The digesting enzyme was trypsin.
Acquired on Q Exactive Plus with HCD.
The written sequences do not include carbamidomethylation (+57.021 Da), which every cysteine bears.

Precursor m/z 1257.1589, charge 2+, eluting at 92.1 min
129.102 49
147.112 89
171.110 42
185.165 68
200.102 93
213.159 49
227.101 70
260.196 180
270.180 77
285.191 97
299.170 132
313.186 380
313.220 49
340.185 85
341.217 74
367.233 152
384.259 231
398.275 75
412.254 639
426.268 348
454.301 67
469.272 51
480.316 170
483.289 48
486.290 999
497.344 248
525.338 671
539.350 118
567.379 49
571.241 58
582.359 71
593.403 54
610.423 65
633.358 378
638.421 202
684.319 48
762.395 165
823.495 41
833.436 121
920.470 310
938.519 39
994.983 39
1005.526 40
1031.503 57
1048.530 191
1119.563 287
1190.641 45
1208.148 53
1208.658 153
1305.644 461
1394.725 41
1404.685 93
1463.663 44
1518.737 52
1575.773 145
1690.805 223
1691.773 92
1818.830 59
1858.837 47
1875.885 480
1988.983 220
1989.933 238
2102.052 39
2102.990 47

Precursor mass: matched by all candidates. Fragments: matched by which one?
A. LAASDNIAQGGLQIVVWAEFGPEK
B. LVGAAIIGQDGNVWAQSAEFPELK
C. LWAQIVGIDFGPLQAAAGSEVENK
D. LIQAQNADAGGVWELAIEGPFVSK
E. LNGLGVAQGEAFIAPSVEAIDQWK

LVGAAIIGQDGNVWAQSAEFPELK, candidate B. In terms of matched b and y ions, the counts are 1 for A, 27 for B, 1 for C, 2 for D and 1 for E.

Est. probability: 99%
Annotation: 486.290 (y4); 525.338 (b6); 412.254 (b5); 1875.885 (y17); 1305.644 (y11); 313.186 (int(GAAI)); 633.358 (y5); 920.470 (y8); 1119.563 (y10); 497.344 (a6); 384.259 (a5); 1690.805 (y15); 1988.983 (y18); 638.421 (b7); 1048.530 (y9); 260.196 (y2); 762.395 (y6); 1208.658 (b13); 1575.773 (y14); 299.170 (int(IGQ)); 833.436 (y7); 200.102 (int(AQ)); 147.112 (y1); 340.185 (int(PEL)); 270.180 (b3); 341.217 (b4); 227.101 (int(PE)); 185.165 (a2); 610.423 (a7); 1031.503 (y9-NH3); 1518.737 (y13); 129.102 (y1-H2O); 213.159 (b2); 313.220 (a4); 1858.837 (y17-NH3); 1190.641 (b13-H2O); 171.110 (int(IG)); 823.495 (b9); 1394.725 (b14); 2102.052 (y19); 994.983 (y18²⁺); 938.519 (b10)